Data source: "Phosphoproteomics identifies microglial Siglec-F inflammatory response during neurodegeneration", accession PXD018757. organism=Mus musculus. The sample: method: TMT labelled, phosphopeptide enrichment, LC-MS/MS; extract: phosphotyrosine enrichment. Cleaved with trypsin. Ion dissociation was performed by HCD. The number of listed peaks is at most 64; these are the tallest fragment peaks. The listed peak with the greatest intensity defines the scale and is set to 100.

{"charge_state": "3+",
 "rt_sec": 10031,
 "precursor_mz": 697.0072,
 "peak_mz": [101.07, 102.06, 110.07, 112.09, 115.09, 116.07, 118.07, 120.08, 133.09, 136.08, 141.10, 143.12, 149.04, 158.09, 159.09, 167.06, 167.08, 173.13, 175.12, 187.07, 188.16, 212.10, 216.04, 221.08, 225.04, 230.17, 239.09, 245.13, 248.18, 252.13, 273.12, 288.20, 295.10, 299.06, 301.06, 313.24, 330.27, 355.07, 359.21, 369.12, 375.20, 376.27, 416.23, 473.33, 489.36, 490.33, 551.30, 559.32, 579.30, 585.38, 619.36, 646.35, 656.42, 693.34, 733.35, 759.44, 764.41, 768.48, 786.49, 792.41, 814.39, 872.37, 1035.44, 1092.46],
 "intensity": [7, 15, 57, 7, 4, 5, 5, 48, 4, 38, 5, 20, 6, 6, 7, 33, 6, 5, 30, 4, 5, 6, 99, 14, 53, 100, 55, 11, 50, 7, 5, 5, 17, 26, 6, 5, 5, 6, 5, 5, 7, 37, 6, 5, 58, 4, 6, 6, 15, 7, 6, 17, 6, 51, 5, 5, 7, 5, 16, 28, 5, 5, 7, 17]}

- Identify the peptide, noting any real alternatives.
  (tmt)-EGYNVY(ph)GIES(ph)VK(tmt)I
P(correct): 0.99

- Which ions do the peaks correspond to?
  102.06 [E immonium], 136.08 [Y immonium], 216.04 [Y(ph) immonium], 230.17 [tag ion], 359.21 [b1], 416.23 [b2], 489.36 [y2], 551.30 [a3], 579.30 [b3], 693.34 [b4], 764.41 [a5], 786.49 [y5-H3PO4], 792.41 [b5], 1035.44 [b6], 1092.46 [b7]

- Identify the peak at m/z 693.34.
  m/z 693.34 is identified as b4, representing the first 4 residues (EGYN), charge 1+.

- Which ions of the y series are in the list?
  y2.